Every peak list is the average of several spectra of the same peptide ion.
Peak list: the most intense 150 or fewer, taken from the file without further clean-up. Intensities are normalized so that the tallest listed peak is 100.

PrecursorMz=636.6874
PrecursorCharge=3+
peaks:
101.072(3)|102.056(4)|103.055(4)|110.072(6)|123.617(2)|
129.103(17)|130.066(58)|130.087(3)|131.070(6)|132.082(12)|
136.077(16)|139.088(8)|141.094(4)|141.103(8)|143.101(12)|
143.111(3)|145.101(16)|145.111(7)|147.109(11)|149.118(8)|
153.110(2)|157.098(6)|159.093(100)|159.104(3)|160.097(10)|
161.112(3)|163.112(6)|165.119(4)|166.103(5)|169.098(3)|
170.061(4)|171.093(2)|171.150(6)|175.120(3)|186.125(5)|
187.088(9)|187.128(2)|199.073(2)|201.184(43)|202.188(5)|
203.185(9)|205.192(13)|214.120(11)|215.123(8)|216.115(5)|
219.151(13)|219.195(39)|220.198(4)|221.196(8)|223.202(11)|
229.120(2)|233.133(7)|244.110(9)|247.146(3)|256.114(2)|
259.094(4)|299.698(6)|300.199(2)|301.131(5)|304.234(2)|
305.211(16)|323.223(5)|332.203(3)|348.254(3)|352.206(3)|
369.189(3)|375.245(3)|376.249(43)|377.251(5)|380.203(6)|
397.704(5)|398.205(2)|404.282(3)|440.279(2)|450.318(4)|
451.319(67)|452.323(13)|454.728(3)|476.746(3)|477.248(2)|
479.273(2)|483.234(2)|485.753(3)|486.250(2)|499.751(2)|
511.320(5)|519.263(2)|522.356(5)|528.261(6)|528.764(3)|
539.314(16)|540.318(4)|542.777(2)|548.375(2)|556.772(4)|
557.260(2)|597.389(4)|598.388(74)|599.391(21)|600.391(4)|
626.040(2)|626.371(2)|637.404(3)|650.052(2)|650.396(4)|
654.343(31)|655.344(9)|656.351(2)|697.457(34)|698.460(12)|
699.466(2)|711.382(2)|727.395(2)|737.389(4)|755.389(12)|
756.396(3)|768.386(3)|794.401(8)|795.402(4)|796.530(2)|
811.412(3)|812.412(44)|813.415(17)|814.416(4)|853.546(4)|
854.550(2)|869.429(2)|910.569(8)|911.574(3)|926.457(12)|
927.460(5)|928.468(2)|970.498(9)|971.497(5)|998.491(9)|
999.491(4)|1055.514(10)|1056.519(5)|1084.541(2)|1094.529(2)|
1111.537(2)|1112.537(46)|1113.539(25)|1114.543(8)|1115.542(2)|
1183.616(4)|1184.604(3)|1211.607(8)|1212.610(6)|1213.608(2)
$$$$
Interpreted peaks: 451.319 y1 +K[iTRAQ8plex], 598.388 y2 +F, 299.698 y2++, 697.457 y3 +V, 796.530 y4 +V, 853.546 y5 +G, 910.569 y6 +G, 376.249 b1 +[iTRAQ8plex]-A, 539.314 b2 +Y, 654.343 b3 +D, 755.389 b4 +T, 812.412 b5 +G, 998.491 b6 +W, 1055.514 b7 +G, 1112.537 b8 +G, 1211.607 b9 +V, 794.401 b5-H2O, 1094.529 b8-H2O, 348.254 a1, 511.320 a2, 727.395 a4, 970.498 a6, 1084.541 a8, 1183.616 a9, 129.103 internal-GV-CO, 157.098 internal-GV, 214.120 internal-GGV, 216.115 internal-GW-CO, 219.151 internal-VF-CO, 244.110 internal-GW, 247.146 internal-VF, 301.131 internal-GWG, 136.077 imm. Y, 159.093 imm. W, 305.211 cleaved tag, 160.097 imm. W isotope, 300.199 y2++ isotope, 377.251 b1 isotope, 452.323 y1 isotope, 540.318 b2 isotope, 599.391 y2 isotope, 600.391 y2 2nd isotope, 655.344 b3 isotope, 656.351 b3 2nd isotope, 698.460 y3 isotope, 699.466 y3 2nd isotope, 756.396 b4 isotope, 795.402 b5-H2O isotope, 813.415 b5 isotope, 814.416 b5 2nd isotope, 854.550 y5 isotope, 911.574 y6 isotope, 971.497 a6 isotope, 999.491 b6 isotope, 1056.519 b7 isotope, 1113.539 b8 isotope, 1114.543 b8 2nd isotope, 1115.542 b8 3rd isotope, 1184.604 a9 isotope, 1212.610 b9 isotope, 1213.608 b9 2nd isotope
Sequences that fit:
* [iTRAQ8plex]-AYDTGWGGVVFK[iTRAQ8plex] (prob. 99%)
Mods: an iTRAQ 8-plex tag on the N-terminus and an iTRAQ 8-plex tag on K12 | Matched intensity: 61% | Backbone bonds with an ion: 11 of 11 | From protein: NAD-dependent dihydropyrimidine dehydrogenase subunit PreA (preA, P25889) | Protein positions: 36-47 | Residues whose order the peaks leave open: none

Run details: Origin (species): Escherichia coli. Peptide fragmentation: HCD.